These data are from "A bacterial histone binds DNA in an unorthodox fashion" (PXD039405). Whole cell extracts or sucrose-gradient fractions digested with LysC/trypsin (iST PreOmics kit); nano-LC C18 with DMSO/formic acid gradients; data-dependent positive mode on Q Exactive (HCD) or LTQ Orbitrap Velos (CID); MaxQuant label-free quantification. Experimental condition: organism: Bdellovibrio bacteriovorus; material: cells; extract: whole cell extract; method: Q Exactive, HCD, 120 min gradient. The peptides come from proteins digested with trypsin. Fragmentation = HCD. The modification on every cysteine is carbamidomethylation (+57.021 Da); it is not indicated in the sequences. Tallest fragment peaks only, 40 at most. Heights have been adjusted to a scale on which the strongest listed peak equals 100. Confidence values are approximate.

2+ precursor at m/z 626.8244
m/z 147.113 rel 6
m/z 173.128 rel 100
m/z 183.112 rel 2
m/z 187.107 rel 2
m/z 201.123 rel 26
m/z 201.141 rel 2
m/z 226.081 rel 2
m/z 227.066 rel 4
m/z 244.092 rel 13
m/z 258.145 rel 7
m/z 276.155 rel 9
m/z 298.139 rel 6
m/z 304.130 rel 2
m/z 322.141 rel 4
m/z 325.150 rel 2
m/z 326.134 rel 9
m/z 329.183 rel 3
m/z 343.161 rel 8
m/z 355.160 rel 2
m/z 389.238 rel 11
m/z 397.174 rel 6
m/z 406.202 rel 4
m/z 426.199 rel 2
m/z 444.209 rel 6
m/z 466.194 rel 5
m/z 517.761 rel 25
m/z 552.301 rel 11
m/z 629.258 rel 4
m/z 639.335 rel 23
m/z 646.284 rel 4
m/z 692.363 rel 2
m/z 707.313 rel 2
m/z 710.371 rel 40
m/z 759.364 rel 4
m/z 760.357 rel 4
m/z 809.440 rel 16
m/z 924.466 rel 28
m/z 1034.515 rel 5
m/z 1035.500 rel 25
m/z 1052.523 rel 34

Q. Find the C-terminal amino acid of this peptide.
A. Lysine, K.

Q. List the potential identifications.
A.
- TVQDVASYLEK - secure, 99%

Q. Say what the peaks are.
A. 147.113 [y1]; 173.128 [a2]; 183.112 [b2-H2O]; 201.123 [b2]; 244.092 [QD internal]; 258.145 [y2-H2O]; 276.155 [y2]; 304.130 [ASY-H2O internal]; 322.141 [ASY internal]; 329.183 [b3]; 343.161 [VQD internal]; 389.238 [y3]; 426.199 [b4-H2O]; 444.209 [b4]; 517.761 [y9-H2O++]; 552.301 [y4]; 639.335 [y5]; 692.363 [y6-H2O]; 710.371 [y6]; 809.440 [y7]; 924.466 [y8]; 1034.515 [y9-H2O]; 1035.500 [y9-NH3]; 1052.523 [y9]

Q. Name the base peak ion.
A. m/z 173.128, ion a2, the first 2 residues (TV), charge 1+, minus CO.

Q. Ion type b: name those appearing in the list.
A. b2, b3 and b4.

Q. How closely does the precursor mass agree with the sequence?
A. -0.3 ppm, based on a calculated m/z of 626.8246.